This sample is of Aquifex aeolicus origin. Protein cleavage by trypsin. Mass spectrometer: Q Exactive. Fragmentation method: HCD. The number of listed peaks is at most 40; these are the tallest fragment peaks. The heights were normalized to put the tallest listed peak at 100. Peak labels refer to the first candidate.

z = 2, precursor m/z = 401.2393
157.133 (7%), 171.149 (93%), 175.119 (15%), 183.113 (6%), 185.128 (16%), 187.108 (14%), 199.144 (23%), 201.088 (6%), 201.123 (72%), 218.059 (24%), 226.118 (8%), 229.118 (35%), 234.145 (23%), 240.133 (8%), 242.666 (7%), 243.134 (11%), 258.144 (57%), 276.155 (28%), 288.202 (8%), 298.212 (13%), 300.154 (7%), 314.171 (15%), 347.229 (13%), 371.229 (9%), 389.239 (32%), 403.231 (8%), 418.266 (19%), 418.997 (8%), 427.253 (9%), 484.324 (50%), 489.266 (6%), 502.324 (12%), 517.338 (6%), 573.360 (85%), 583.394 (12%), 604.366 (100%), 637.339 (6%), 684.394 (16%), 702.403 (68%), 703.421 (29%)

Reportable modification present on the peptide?
No.

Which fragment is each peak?
m/z 157.133: internal-AL-CO
m/z 185.128: internal-AL
m/z 201.088: internal-EA
m/z 201.123: a2
m/z 229.118: b2
m/z 243.134: internal-LE
m/z 258.144: y2-H2O
m/z 276.155: y2
m/z 298.212: internal-ALL
m/z 300.154: b3
m/z 314.171: internal-EAL
m/z 371.229: y3-H2O
m/z 389.239: y3
m/z 427.253: internal-EALL
m/z 502.324: y4
m/z 573.360: y5
m/z 684.394: y6-H2O
m/z 702.403: y6

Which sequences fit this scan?
  VEALLEK | 99%

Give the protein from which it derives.
Glutamate synthase [NADPH] large chain (gltB, O67512), residues 1199 to 1205; it is shared, with other genes numbering 1.